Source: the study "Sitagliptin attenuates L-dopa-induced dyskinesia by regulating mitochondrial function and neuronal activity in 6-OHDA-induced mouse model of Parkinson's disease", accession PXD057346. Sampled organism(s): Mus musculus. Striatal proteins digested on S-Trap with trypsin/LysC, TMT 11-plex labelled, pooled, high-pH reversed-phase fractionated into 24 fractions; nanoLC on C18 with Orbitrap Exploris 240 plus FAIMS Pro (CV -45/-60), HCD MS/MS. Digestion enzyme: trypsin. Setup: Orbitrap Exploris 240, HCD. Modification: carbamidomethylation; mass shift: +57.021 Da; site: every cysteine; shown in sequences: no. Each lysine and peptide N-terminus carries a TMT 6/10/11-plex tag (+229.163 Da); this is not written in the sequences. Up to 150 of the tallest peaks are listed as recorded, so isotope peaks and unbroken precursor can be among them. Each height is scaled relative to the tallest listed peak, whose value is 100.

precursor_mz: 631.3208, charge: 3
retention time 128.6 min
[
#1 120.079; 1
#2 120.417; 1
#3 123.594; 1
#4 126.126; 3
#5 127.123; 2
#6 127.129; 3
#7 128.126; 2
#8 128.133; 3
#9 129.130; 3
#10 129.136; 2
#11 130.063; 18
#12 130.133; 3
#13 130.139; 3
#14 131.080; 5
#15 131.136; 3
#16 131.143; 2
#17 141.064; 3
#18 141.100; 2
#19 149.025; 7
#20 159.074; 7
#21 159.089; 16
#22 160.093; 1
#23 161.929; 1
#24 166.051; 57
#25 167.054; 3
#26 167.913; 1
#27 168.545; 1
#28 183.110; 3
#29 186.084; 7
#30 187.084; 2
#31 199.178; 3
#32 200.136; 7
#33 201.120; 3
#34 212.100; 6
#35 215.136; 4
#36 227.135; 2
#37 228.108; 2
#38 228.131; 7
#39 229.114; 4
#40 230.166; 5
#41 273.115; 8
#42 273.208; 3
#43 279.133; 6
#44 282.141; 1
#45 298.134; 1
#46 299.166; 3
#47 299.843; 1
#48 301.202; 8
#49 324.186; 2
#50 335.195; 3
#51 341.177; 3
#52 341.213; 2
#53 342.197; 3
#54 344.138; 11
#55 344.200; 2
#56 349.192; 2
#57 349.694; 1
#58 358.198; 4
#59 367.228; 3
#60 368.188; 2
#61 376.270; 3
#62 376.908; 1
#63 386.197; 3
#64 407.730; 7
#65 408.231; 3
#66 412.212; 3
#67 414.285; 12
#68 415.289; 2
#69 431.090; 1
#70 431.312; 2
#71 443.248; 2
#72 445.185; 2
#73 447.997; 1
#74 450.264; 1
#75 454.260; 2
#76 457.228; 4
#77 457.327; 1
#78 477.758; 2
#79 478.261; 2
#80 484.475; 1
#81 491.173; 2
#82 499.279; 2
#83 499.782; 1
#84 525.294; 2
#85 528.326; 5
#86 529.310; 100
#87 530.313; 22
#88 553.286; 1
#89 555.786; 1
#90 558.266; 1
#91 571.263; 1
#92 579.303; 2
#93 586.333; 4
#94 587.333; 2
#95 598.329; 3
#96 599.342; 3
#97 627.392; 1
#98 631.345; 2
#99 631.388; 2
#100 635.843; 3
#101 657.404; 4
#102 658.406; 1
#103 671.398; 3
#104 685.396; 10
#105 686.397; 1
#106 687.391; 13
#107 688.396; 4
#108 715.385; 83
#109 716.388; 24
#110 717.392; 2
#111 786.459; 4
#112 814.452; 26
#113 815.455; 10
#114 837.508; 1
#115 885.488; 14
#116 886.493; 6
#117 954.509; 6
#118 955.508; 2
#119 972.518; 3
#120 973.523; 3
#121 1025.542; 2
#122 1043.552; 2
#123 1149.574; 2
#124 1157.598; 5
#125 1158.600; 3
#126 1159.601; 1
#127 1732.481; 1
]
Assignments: reporter ion = 126.126, reporter ion = 127.123, reporter ion = 127.129, reporter ion = 128.126, reporter ion = 128.133, reporter ion = 129.130, reporter ion = 129.136, reporter ion = 130.133, reporter ion = 130.139, int AS-CO = 131.080, reporter ion = 131.136, reporter ion = 131.143, int AS-H2O = 141.064, int AS = 159.074, imm. W = 159.089, imm. W 13C = 160.093, y1 = 166.051, y1 13C = 167.054, int AN = 186.084, int NL-CO = 200.136, int LD-CO = 201.120, y2-CH4SO = 215.136, int NL = 228.131, int LD = 229.114, tag ion = 230.166, int SAN = 273.115, a1 = 273.208, y2 = 279.133, int ANL = 299.166, b1 = 301.202, int NLL = 341.213, int LLD = 342.197, int LDD = 344.138, int SANL = 386.197, b2 = 414.285, b2 13C = 415.289, y4-CH4SO = 445.185, y4-H2O = 491.173, b3 = 529.310, b3 13C = 530.313, y5-CH4SO = 558.266, a4 = 687.391, a4 13C = 688.396, b4 = 715.385, b4 13C = 716.388, b4 13C2 = 717.392, a5 = 786.459, b5 = 814.452, b5 13C = 815.455, b6 = 885.488, b6 13C = 886.493, b7-H2O = 954.509, b7-H2O 13C = 955.508, b7 = 972.518, b7 13C = 973.523, b8-H2O = 1025.542, b8 = 1043.552, b9 = 1157.598, b9 13C = 1158.600, b9 13C2 = 1159.601
Top hit: ALDWVASANLLDDIM[+15.9949] - 0.99
Share of listed intensity explained: 76%
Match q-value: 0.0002
Protein: Apical junction component 1 homolog (Ajm1, A2AJA9)
Order not shown by the fragments: L10-D13